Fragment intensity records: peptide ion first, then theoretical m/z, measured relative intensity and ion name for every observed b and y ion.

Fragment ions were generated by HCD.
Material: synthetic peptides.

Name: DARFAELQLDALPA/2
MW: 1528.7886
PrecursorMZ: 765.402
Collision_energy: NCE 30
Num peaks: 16
187.108 100 y2
300.192 4 y3
343.172 2 b3
402.206 5 b7²⁺
466.235 15 b8²⁺
522.777 6 b9²⁺
561.278 3 b5
580.291 9 b10²⁺
615.809 4 b11²⁺
690.321 11 b6
803.405 9 b7
931.463 12 b8
1044.547 3 b9
1159.574 12 b10
1230.611 25 b11
1343.695 42 b12

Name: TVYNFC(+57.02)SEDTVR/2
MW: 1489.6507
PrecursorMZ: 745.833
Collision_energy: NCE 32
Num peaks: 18
175.119 14 y1
201.123 61 b2
274.187 4 y2
364.187 6 b3
375.235 24 y3
433.687 3 y7²⁺
478.230 4 b4
490.262 14 y4
507.221 6 y8²⁺
564.243 1 y9²⁺
619.305 11 y5
625.298 5 b5
645.775 3 y10²⁺
706.337 65 y6
866.367 100 y7
1013.436 84 y8
1127.479 73 y9
1290.542 89 y10

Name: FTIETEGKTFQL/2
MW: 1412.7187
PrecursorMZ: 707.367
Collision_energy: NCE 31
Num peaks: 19
132.102 8 y1
249.123 100 b2
260.160 19 y2
362.207 7 b3
407.229 6 y3
491.250 20 b4
508.277 3 y4
592.298 7 b5
636.372 10 y5
693.393 62 y6
721.340 4 b6
822.436 39 y7
906.457 30 b8
923.483 93 y8
1007.504 14 b9
1052.526 67 y9
1154.573 10 b10
1165.610 31 y10
1266.658 5 y11

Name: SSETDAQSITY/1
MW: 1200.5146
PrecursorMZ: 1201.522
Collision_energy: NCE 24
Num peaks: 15
283.129 3 y2
304.114 1 b3
405.162 5 b4
483.245 4 y4
520.189 13 b5
591.226 30 b6
611.304 32 y5
682.341 12 y6
719.284 91 b7
797.368 4 y7
806.316 64 b8
898.415 5 y8
919.400 100 b9
1020.448 61 b10
1027.458 3 y9

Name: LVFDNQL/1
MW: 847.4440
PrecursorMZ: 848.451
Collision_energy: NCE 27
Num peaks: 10
213.160 51 b2
260.160 30 y2
360.228 17 b3
374.203 37 y3
475.255 33 b4
489.230 17 y4
589.298 68 b5
636.299 80 y5
717.357 100 b6
735.367 9 y6

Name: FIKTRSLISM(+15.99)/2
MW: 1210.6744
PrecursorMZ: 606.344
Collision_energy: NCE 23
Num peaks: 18
166.053 34 y1
253.085 87 y2
261.160 24 b2
366.169 18 y3
389.255 3 b3
423.763 6 b7²⁺
476.268 100 y8²⁺
480.305 20 b8²⁺
490.302 3 b4
523.821 28 b9²⁺
532.810 16 y9²⁺
646.404 6 b5
722.387 8 y6
823.434 44 y7
846.520 28 b7
951.529 66 y8
959.604 89 b8
1046.636 17 b9

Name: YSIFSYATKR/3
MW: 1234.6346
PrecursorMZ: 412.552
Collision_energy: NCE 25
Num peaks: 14
175.119 6 y1
238.153 3 y4²⁺
251.103 21 b2
303.214 2 y2
319.685 12 y5²⁺
363.201 25 y6²⁺
404.262 12 y3
436.735 100 y7²⁺
475.299 24 y4
493.277 55 y8²⁺
536.793 85 y9²⁺
638.362 21 y5
725.394 48 y6
872.462 44 y7

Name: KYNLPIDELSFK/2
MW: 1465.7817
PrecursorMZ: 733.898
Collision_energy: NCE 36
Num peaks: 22
147.113 24 y1
292.166 11 b2
294.181 31 y2
381.213 35 y3
406.208 9 b3
474.755 4 y8²⁺
494.297 23 y4
519.293 18 b4
616.345 2 b5
623.340 21 y5
729.429 3 b6
738.367 23 y6
844.456 7 b7
851.451 8 y7
948.504 100 y8
973.499 10 b8
1061.588 12 y9
1086.583 2 b9
1173.615 2 b10
1175.631 17 y10
1320.683 2 b11
1338.694 9 y11

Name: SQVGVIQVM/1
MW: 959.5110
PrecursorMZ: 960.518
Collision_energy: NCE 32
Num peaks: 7
150.058 18 y1
216.098 90 b2
315.166 35 b3
372.188 77 b4
471.256 100 b5
584.340 38 b6
712.399 21 b7

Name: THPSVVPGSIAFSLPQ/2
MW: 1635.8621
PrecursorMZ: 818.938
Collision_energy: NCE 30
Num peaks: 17
147.076 9 y1
239.114 6 b2
244.129 100 y2
357.213 3 y3
431.725 2 b9²⁺
488.267 3 b10²⁺
522.267 3 b5
523.785 5 b11²⁺
621.336 18 b6
640.835 1 b13²⁺
862.442 3 b9
975.526 4 b10
1016.541 2 y10
1046.563 5 b11
1193.631 3 b12
1280.663 3 b13
1393.747 10 b14

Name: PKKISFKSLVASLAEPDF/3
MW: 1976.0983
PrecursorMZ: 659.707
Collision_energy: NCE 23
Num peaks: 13
166.086 15 y1
226.155 1 b2
281.113 4 y2
378.166 64 y3
507.209 2 y4
564.861 3 b10²⁺
600.379 2 b11²⁺
643.895 2 b12²⁺
700.437 7 b13²⁺
735.956 15 b14²⁺
800.477 100 b15²⁺
849.003 2 b16²⁺
906.517 20 b17²⁺